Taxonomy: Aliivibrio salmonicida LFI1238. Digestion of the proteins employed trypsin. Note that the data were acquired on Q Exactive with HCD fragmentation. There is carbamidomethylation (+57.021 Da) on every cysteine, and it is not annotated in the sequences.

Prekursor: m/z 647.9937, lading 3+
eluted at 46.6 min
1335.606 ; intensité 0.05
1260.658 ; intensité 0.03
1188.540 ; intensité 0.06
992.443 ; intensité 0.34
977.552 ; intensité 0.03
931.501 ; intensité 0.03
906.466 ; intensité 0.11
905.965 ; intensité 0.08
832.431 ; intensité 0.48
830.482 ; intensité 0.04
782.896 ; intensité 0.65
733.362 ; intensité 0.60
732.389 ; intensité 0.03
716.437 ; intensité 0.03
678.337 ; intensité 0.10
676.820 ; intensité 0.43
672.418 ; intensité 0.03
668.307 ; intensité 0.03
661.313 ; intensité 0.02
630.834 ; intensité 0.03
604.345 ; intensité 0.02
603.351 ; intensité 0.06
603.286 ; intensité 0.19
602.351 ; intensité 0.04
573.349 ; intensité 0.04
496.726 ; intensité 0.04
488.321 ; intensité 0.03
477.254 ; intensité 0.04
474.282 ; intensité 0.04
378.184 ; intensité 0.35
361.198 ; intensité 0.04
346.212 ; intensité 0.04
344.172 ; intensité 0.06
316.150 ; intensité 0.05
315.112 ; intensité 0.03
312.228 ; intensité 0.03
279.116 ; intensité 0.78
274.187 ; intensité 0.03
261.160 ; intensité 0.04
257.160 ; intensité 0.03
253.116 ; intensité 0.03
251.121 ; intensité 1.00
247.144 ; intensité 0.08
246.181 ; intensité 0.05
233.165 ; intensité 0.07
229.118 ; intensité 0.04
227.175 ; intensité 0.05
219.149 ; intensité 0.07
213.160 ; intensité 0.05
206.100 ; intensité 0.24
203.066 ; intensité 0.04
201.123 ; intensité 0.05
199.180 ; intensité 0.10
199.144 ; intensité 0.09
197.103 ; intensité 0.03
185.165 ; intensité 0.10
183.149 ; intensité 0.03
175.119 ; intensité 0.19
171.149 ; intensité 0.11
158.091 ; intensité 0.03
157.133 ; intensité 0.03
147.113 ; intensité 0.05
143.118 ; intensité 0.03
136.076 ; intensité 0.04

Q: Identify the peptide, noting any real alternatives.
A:
- MFVVIFGRPGCPFCVR: 99%

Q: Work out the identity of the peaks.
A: 158.091 is y1-NH3+; 171.149 is VV-CO internal; 175.119 is y1+; 185.165 is VI-CO internal; 199.144 is VV internal; 213.160 is VI internal; 219.149 is FV-CO internal; 233.165 is IF-CO internal; 247.144 is FV internal; 251.121 is a2+; 257.160 is y2-NH3+; 261.160 is IF internal; 274.187 is y2+; 279.116 is b2+; 312.228 is VVI internal; 315.112 is PGC internal; 346.212 is FVV internal; 361.198 is FGR internal; 378.184 is b3+; 474.282 is IFGR internal; 477.254 is b4+; 496.726 is y8++; 603.286 is y10++; 661.313 is y5-NH3+; 668.307 is y11-NH3++; 676.820 is y11++; 678.337 is y5+; 733.362 is y12++; 782.896 is y13++; 832.431 is y14++; 905.965 is y15++; 906.466 is y15++ 13C; 992.443 is y8+; 1188.540 is y10-NH3+; 1335.606 is y11-NH3+

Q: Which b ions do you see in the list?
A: b2, b3 and b4.

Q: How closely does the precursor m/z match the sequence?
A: The m/z calculates to 647.9931, so the error is +0.9 ppm.